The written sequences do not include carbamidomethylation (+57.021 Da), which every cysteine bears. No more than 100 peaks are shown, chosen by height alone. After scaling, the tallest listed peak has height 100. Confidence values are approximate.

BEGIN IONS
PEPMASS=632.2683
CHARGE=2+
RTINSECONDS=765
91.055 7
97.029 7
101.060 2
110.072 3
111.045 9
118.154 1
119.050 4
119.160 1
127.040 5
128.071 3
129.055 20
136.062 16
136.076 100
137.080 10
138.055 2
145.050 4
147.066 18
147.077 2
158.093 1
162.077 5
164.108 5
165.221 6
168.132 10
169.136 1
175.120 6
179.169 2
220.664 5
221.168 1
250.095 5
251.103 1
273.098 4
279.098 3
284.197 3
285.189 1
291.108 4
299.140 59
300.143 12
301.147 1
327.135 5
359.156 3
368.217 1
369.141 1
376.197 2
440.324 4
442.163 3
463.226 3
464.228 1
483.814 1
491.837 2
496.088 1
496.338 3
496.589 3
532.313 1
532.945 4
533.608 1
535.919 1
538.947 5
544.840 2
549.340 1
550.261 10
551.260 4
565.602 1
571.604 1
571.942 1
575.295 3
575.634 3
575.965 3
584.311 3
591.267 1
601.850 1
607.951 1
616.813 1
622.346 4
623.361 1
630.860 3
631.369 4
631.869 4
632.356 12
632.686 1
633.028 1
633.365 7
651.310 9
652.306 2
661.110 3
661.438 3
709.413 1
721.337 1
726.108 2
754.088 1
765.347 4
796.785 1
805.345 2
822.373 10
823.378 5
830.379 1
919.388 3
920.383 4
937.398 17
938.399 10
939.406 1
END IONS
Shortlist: {"YYDGNTSSNSR": "firm"}
Chemical formula: C51H74N16O22; Calculated mass: 1262.5164 Da; Cleavages seen: 8 of 10; Protein: ATP-dependent RNA helicase DDX50 (DDX50, Q9BQ39); Protein positions: 667-677; Observed mass: 1262.522 Da; Order taken from the database: N9-S10
Fragment annotation: 175.120 y1, 376.197 y3, 463.226 y4, 550.261 y5, 651.310 y6, 765.347 y7, 822.373 y8, 937.398 y9, 327.135 b2, 442.163 b3, 158.093 y1-NH3, 805.345 y8-NH3, 919.388 y9-H2O, 920.383 y9-NH3, 299.140 a2, 251.103 int(YD-CO), 279.098 int(YD), 136.076 Y immonium, 137.080 Y immonium isotope, 300.143 a2 isotope, 301.147 a2 2nd isotope, 464.228 y4 isotope, 551.260 y5 isotope, 823.378 y8 isotope, 938.399 y9 isotope, 939.406 y9 2nd isotope

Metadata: Source species: Homo sapiens. MS/MS fragmentation: HCD.